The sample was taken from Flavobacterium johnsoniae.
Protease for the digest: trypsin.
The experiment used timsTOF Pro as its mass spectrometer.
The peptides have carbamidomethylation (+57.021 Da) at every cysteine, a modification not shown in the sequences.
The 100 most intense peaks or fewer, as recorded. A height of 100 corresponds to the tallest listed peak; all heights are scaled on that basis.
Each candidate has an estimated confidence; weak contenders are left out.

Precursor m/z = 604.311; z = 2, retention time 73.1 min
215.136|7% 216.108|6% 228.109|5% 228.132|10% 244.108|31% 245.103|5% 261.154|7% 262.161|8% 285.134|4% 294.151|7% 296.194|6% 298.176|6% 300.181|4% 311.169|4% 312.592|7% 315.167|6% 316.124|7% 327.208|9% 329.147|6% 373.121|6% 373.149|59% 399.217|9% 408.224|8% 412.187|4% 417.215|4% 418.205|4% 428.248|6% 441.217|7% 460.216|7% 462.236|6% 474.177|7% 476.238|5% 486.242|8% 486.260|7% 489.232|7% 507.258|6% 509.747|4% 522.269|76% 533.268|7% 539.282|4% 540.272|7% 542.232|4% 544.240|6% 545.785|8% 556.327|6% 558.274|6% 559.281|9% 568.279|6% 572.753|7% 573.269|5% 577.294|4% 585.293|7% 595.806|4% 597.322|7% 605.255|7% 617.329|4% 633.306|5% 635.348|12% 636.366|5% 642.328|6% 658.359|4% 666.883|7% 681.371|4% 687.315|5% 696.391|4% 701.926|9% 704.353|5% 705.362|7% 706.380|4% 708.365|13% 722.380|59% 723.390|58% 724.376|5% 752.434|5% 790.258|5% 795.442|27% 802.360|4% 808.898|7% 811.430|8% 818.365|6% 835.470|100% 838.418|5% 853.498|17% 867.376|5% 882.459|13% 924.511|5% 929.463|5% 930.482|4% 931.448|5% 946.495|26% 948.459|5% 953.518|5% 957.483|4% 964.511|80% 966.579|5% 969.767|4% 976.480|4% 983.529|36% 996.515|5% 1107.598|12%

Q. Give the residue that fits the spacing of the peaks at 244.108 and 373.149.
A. Observed difference: 129.041. Matching residue: glutamate (E). Residue mass: 129.043.

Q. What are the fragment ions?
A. 261.154 = y2 +NK, 408.224 = y3 +F, 522.269 = y4 +N, 635.348 = y5 +L, 722.380 = y6 +S, 835.470 = y7 +L, 964.511 = y8 +E, 244.108 = b2 +GW, 373.149 = b3 +E, 486.242 = b4 +L, 573.269 = b5 +S, 705.362 = y6-NH3, 946.495 = y8-H2O, 929.463 = b8-H2O, 595.806 = precursor-NH3^2, 315.167 = int(SLN), 428.248 = int(LSLN), 462.236 = int(SLNF)

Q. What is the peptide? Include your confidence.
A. GWELSLNFNK, 0.99

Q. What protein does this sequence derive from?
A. TonB-linked outer membrane protein, SusC/RagA family (SAMN05444388_102376, A0A1M5J463), residues 792 to 801 (shared; other genes: 1).

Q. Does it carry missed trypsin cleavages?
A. No site was missed.

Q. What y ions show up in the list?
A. y2, y3, y4, y5, y6, y7 and y8.

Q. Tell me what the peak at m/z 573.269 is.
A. m/z 573.269 = b5; the first 5 residues (GWELS), charge 1+.